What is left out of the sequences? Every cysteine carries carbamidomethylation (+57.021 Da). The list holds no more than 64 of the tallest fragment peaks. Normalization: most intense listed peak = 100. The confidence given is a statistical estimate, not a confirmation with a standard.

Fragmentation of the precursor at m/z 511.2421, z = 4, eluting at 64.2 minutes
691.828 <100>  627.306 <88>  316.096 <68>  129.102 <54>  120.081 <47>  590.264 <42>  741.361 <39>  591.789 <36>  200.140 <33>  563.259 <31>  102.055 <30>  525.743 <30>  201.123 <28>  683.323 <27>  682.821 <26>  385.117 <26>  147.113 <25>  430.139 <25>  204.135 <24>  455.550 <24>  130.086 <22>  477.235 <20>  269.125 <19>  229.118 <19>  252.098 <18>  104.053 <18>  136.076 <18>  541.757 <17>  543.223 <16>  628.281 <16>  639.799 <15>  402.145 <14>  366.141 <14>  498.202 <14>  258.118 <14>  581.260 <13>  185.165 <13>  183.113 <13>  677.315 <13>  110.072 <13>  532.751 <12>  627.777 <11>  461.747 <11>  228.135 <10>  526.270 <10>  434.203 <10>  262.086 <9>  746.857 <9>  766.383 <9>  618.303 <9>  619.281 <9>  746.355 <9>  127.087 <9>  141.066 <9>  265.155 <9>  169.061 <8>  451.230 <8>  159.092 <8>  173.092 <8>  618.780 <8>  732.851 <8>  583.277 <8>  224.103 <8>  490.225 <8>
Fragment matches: 147.113 y_1, 204.135 y_2, 159.092 y_4 3+, 766.383 y_7, 461.747 y_8 2+, 526.270 y_9 2+, 591.789 y_10 2+, 627.306 y_11 2+, 691.828 y_12 2+, 741.361 y_13 2+, 129.102 y_1-H2O, 130.086 y_1-NH3, 583.277 y_10-NH3 2+, 618.303 y_11-H2O 2+, 682.821 y_12-H2O 2+, 732.851 y_13-NH3 2+, 169.061 b_2-H2O, 316.096 b_3-H2O, 430.139 b_4-H2O, 543.223 b_5-H2O, 102.055 a_1, 200.140 int. NI-CO, 201.123 int. VE-CO, 228.135 int. NI, 229.118 int. VE, 262.086 int. M[Oxidation]N, 104.053 Imm-M, 120.081 Imm-F, 683.323 y_12-H2O 2+ isotope
Suggested sequence: EGM[Oxidation]NIVEAMERFGSRN[Deamidated]GK
Reliability: high
Alternative assignments: n/a
Theoretical neutral mass: 2040.9357 Da | Source protein: Peptidyl-prolyl cis-trans isomerase A (Ppia, P17742) | Position in protein: 134-151

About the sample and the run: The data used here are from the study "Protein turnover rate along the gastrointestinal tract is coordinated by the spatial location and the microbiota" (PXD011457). The sample was taken from Mus musculus. Recorded for this sample: fraction: SAX fraction pH 3. Proteolytic enzyme: trypsin. Fragmentation used: HCD.